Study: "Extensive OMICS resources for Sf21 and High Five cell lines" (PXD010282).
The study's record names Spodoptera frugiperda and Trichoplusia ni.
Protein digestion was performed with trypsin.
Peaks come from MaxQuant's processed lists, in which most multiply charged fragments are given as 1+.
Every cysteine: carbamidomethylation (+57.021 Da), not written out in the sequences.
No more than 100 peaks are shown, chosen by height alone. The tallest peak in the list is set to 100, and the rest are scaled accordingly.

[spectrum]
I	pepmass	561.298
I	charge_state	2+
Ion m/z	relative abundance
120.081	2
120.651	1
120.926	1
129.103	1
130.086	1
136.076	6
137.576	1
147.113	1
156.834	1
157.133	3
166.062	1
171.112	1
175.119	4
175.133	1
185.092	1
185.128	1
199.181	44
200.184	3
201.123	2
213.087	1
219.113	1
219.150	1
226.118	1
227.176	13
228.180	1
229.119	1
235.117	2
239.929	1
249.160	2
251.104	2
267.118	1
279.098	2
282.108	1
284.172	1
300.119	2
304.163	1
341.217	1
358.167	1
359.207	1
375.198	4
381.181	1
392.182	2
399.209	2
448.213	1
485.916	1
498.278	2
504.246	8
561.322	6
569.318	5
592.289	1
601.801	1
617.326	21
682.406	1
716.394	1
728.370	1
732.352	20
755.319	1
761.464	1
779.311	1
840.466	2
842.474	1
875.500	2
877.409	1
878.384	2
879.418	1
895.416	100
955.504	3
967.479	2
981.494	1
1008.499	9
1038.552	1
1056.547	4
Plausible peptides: {"LIYDIEAER": "secure, 99%"}
Mods: none
Formula: C50H80N12O17
Monoisotopic mass: 1120.5764 Da
Share of listed intensity explained: 80%
Backbone bonds with an ion: 8 of 8
Residues the ladder does not order: none
Matched peaks:
175.119  y1 +R
304.163  y2 +E
375.198  y3 +A
504.246  y4 +E
617.326  y5 +I
732.352  y6 +D
895.416  y7 +Y
448.213  y7++
1008.499  y8 +I
227.176  b2 +LI
877.409  y7-H2O
878.384  y7-NH3
199.181  a2
201.123  internal-DI-CO
229.119  internal-DI
251.104  internal-YD-CO
279.098  internal-YD
392.182  internal-IYD
136.076  imm Y
200.184  a2 isotope
228.180  b2 isotope